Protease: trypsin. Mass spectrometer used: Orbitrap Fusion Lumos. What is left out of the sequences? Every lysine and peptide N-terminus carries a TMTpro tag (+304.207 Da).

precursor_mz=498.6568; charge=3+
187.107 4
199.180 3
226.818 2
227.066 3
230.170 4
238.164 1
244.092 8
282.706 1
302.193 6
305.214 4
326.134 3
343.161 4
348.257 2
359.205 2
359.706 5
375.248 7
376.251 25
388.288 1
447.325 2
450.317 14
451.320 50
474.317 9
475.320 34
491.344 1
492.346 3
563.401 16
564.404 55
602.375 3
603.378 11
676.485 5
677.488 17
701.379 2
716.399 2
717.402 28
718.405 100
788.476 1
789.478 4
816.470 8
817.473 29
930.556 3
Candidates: {"AVQDVILK": "very strong"}
Elemental formula: C56[13C]14H122N12[15N]4O18 | Bonds covered: 7 of 7 | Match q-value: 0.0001 | Precursor neutral mass: 1492.949 Da | Stretches of unproven order: none
Interpreted peaks: y1 +K (451.320); y2 +L (564.404); y2++ (282.706); y3 +I (677.488); b1 +A (376.251); b2 +V (475.320); b3 +Q (603.378); b4 +D (718.405); b5 +V (817.473); b6 +I (930.556); b4-NH3 (701.379); a1 (348.257); a2 (447.325); a5 (789.478); internal QD (244.092); internal VQD (343.161); intact tag (305.214)